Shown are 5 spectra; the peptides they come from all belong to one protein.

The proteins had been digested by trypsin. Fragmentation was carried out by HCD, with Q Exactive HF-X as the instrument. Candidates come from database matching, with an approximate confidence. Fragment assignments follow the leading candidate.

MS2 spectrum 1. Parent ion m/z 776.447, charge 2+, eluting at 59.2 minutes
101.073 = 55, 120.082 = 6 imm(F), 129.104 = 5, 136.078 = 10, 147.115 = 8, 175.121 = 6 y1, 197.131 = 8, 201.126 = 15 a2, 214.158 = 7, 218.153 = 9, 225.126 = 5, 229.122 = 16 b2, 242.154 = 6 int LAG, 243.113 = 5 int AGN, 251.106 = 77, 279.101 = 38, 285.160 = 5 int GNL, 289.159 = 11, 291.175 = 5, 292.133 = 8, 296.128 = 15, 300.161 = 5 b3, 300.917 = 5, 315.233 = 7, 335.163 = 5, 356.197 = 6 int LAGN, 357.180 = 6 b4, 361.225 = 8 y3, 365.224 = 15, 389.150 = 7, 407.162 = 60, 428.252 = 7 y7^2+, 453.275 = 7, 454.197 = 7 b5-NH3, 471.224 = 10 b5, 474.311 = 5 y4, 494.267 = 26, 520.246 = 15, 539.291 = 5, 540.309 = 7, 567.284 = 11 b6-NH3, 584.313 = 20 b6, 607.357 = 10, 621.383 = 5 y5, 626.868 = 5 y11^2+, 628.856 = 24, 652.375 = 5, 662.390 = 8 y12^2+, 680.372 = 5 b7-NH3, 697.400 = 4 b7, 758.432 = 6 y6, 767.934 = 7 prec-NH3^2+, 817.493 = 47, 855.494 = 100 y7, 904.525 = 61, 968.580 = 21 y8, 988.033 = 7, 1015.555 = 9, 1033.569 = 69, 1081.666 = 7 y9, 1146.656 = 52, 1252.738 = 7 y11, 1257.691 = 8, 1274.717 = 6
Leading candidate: DLAGNLLPHFISVR (near certain)
Probably mixed in: DYQLESPLIEFAK, charge 2, m/z 776.91; its peaks: y1 147.115, y2 218.153, b2 279.101, y3 365.224, b3 407.162, y4 494.267, b4 520.246, y5 607.357, y7 817.493, y8 904.525, y9 1033.569, y10 1146.656, y11 1274.717

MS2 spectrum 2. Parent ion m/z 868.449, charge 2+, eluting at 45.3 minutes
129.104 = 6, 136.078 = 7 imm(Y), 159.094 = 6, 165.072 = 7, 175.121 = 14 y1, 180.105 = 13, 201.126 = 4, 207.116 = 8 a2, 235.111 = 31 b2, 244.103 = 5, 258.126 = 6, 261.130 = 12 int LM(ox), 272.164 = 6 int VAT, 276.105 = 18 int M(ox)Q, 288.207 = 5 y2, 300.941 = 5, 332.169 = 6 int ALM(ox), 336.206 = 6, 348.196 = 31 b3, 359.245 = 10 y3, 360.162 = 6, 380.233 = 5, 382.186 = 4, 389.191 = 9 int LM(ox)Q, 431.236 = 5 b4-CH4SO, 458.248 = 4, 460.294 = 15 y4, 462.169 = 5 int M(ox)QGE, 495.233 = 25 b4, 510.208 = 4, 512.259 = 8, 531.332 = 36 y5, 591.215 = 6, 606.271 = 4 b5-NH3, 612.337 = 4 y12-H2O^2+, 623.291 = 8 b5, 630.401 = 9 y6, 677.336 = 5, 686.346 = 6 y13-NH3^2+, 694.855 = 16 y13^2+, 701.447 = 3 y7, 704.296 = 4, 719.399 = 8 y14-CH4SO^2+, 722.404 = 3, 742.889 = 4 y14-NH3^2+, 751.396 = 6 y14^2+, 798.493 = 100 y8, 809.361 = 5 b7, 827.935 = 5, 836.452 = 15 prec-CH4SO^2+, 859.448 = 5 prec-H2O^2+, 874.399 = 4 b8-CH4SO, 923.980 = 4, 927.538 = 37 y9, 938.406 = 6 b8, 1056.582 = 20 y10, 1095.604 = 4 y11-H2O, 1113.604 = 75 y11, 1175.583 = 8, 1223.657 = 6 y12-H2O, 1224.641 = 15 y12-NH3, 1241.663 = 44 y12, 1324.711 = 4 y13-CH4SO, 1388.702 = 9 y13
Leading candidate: YALM(ox)QGEEPAVATAIR (near certain)

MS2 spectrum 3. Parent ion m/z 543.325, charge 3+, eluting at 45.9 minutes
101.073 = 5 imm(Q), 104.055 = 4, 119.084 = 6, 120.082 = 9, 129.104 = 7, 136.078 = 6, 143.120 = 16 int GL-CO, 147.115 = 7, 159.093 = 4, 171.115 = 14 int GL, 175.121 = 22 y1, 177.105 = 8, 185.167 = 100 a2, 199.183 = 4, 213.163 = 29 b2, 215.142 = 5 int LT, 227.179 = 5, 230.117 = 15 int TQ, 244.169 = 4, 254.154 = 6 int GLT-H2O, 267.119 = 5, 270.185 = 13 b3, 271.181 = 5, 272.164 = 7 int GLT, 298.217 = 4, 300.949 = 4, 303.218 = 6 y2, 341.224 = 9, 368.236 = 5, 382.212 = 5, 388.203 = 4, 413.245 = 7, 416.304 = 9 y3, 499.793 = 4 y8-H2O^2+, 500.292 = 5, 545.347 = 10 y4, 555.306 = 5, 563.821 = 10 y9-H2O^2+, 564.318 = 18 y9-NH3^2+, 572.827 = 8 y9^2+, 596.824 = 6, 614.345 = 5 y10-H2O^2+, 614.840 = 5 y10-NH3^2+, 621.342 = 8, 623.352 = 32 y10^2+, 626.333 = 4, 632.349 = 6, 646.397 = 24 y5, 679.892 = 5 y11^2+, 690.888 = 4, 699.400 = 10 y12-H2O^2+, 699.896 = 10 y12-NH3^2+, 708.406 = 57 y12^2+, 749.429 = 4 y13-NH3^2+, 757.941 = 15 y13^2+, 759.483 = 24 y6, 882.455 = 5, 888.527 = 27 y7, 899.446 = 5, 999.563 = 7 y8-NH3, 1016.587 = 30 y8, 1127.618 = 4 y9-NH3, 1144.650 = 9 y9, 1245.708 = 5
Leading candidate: IVGLTQQELTELKR (near certain)
Probably mixed in: KEFNLVSWNGNPPK, charge 3, m/z 543.96; its peaks: y1 147.115, y2 244.169, y3 341.224, y6 626.333, b5 632.349, y8 899.446

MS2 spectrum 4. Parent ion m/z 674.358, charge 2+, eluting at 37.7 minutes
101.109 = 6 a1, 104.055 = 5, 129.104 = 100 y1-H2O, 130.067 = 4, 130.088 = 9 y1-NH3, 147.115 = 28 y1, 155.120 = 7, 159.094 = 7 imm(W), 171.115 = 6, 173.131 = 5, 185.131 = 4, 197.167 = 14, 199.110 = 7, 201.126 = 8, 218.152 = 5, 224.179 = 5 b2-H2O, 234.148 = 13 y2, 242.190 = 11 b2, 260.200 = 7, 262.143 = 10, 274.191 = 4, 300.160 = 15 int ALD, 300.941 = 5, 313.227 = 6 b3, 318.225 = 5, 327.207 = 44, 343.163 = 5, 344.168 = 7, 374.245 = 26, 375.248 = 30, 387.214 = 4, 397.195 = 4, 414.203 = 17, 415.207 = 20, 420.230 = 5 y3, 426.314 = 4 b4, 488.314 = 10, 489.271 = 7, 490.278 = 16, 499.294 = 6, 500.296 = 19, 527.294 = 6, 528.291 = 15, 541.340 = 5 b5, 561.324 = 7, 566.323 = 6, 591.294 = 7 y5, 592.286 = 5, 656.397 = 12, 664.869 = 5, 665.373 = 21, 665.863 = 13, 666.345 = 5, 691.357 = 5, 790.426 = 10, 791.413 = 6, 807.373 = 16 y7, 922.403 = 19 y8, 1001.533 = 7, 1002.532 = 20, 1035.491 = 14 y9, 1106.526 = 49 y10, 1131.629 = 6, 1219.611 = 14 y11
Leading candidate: KIALDSEGNWSK (near certain)

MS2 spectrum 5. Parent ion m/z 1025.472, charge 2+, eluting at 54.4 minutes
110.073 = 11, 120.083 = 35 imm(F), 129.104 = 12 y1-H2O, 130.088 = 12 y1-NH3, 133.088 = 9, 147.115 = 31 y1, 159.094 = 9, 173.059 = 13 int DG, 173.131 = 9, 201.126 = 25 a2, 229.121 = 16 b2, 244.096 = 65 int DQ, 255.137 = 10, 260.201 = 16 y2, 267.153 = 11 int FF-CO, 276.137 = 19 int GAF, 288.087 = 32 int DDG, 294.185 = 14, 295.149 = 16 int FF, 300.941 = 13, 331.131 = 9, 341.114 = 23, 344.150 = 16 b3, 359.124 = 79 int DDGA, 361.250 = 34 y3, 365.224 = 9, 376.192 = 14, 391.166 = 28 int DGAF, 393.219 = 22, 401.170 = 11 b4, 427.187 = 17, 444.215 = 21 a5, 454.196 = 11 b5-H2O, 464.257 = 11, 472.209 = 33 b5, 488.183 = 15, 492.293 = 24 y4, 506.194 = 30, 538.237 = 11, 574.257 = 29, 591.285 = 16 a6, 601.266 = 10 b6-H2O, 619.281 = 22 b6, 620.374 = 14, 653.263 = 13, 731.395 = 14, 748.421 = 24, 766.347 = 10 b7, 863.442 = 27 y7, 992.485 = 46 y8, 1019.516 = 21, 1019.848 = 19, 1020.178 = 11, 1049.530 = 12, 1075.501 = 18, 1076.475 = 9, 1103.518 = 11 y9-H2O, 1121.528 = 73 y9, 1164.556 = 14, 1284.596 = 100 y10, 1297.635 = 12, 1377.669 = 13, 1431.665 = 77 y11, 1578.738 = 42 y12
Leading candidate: LDDGAFFYEEDQQMTIK (near certain)

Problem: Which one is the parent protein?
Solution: Glycine--tRNA ligase beta subunit (glyS, A0AAW8RCC2, Carnobacterium divergens).

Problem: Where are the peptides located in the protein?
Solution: KIALDSEGNWSK (77-88), DLAGNLLPHFISVR (288-301), LDDGAFFYEEDQQMTIK (323-339), IVGLTQQELTELKR (374-387), YALMQGEEPAVATAIR (415-430).

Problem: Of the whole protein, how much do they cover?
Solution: 11% of the protein: 73 of 694 residues.